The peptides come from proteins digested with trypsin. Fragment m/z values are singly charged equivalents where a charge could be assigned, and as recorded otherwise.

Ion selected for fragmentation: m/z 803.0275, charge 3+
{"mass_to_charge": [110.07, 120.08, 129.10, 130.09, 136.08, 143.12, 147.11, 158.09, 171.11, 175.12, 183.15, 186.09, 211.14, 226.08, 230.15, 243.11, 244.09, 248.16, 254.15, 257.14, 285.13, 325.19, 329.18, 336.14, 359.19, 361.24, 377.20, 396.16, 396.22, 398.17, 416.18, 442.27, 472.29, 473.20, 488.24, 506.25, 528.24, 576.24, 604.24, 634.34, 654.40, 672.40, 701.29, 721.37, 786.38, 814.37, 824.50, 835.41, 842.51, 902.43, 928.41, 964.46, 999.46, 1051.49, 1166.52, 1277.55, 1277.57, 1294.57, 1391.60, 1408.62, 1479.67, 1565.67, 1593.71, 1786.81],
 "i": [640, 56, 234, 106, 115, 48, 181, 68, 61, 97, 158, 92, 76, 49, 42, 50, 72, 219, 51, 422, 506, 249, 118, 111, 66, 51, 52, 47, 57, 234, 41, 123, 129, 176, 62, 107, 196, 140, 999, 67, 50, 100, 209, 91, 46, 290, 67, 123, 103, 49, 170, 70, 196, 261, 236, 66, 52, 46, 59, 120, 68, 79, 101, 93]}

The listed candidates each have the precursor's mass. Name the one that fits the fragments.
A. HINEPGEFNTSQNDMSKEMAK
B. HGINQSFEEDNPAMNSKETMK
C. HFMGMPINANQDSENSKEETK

Option C, HFMGMPINANQDSENSKEETK. b and y ion matches: 1 for A, 1 for B and 23 for C.

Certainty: 0.99
Peak assignments:
- y1, 147.11
- y2, 248.16
- y3, 377.20
- y4, 506.25
- y5, 634.34
- y6, 721.37
- y7, 835.41
- y8, 964.46
- y9, 1051.49
- y10, 1166.52
- y11, 1294.57
- y12, 1408.62
- y13, 1479.67
- y14, 1593.71
- y16^2+, 902.43
- b2, 285.13
- b3, 416.18
- b4, 473.20
- b5, 604.24
- b6, 701.29
- b7, 814.37
- b8, 928.41
- b9, 999.46
- y1-H2O, 129.10
- y1-NH3, 130.09
- y2-H2O, 230.15
- y3-H2O, 359.19
- y4-H2O, 488.24
- y11-NH3, 1277.55
- y12-NH3, 1391.60
- y16-NH3, 1786.81
- b3-H2O, 398.17
- a2, 257.14
- a5, 576.24
- a7, 786.38
- internal-NA-CO, 158.09
- internal-PI-CO, 183.15
- internal-NA, 186.09
- internal-PI, 211.14
- internal-NQ, 243.11
- internal-QD, 244.09
- internal-PIN, 325.19
- internal-FMG, 336.14
- internal-PINA, 396.22
- imm. H, 110.07
- imm. F, 120.08